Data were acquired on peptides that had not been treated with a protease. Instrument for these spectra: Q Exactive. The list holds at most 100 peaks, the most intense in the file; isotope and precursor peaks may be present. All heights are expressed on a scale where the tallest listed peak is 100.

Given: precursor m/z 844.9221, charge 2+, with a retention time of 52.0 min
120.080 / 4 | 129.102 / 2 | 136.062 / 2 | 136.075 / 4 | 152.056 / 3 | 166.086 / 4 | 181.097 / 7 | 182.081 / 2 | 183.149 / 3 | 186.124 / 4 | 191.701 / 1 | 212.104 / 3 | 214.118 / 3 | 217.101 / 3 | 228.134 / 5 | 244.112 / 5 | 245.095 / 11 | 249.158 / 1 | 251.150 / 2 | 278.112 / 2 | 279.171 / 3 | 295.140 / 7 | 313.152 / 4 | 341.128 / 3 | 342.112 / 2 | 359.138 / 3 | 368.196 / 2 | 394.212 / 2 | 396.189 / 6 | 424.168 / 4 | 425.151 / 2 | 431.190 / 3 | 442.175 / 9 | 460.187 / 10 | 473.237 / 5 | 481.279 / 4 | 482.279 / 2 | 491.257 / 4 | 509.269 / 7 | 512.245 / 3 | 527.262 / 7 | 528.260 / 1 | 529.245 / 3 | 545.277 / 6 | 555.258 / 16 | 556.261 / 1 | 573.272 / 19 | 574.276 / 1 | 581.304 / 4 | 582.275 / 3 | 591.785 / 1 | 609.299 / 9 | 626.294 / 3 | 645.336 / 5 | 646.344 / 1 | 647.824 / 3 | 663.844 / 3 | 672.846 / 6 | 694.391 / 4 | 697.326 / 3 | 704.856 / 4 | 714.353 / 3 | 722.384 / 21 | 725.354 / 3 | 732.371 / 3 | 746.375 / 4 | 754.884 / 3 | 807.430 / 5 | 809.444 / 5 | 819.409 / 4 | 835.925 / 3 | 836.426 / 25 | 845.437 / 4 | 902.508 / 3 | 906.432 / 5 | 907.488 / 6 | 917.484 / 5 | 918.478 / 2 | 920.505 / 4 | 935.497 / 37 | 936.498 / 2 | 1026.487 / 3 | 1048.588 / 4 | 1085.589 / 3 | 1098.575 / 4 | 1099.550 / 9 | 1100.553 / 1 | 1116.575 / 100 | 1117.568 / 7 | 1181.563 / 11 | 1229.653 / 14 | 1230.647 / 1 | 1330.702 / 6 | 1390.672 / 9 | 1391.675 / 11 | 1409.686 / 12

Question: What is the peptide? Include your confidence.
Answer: M(ox)PNTLPLSSSHLNVY, secure

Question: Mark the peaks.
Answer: 182.081 y1; 645.336 y5; 732.371 y6; 819.409 y7; 906.432 y8; 1116.575 y10; 1229.653 y11; 1330.702 y12; 245.095 b2; 359.138 b3; 460.187 b4; 573.272 b5; 1181.563 b11; 647.824 b12 2+; 704.856 b13 2+; 491.257 y4-NH3; 714.353 y6-H2O; 1098.575 y10-H2O; 1099.550 y10-NH3; 181.097 b2-CH4SO; 295.140 b3-CH4SO; 341.128 b3-H2O; 342.112 b3-NH3; 396.189 b4-CH4SO; 442.175 b4-H2O; 509.269 b5-CH4SO; 555.258 b5-H2O; 1026.487 b10-H2O; 1117.568 b11-CH4SO; 582.275 b11-H2O 2+; 1230.647 b12-CH4SO; 1390.672 b13-H2O; 1391.675 b13-NH3; 217.101 a2; 545.277 a5; 835.925 prec-H2O 2+; 186.124 int. NV-CO; 212.104 int. PN; 214.118 int. NV; 228.134 int. LN; 251.150 int. HL; 313.152 int. PNT; 609.299 int. PLSSSH; 136.075 immonium Y; 556.261 b5-H2O isotope; 574.276 b5 isotope; 646.344 y5 isotope; 1100.553 y10-NH3 isotope

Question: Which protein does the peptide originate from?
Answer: Transcription factor EB (TFEB, P19484), residues 180 to 194.

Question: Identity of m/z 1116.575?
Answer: m/z 1116.575, ion y10, the last 10 residues (PLSSSHLNVY), charge 1+.

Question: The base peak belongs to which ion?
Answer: m/z 1116.575 is due to y10, that is, the last 10 residues (PLSSSHLNVY), charge 1+.

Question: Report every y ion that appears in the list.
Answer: y1, y5, y6, y7, y8, y10, y11 and y12.